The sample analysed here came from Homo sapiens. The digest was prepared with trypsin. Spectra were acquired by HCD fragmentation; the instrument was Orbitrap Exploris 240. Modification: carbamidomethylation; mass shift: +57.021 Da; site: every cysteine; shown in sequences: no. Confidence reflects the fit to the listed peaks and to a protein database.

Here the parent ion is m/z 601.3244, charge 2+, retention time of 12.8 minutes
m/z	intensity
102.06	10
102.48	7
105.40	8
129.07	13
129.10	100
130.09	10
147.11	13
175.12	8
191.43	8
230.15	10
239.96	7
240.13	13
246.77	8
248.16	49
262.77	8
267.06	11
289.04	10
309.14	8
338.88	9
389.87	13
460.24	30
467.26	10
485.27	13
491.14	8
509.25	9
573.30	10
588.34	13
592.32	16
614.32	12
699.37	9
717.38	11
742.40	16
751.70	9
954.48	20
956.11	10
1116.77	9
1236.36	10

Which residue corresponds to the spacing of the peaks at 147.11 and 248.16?
The residue mass of threonine (T) is 101.05, which matches the gap of 101.05.

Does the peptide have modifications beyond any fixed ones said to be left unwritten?
No, none to report.

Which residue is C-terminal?
K, that is, lysine.

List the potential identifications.
- AGEKVEKPDTK 99%

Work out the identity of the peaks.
{"imm E": 102.06, "b2": 129.07, "y1-18": 129.10, "y1-17": 130.09, "y1": 147.11, "y2-18": 230.15, "y2": 248.16, "y4": 460.24, "b5-18": 467.26, "b5": 485.27, "y5": 588.34, "parent-18^2+": 592.32, "b6": 614.32, "y6-18": 699.37, "y6": 717.38, "b7": 742.40, "b9": 954.48}

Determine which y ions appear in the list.
y1, y2, y4, y5 and y6.

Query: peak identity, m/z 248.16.
The peak at m/z 248.16 is assigned to y2, which represents the last 2 residues (TK), charge 1+.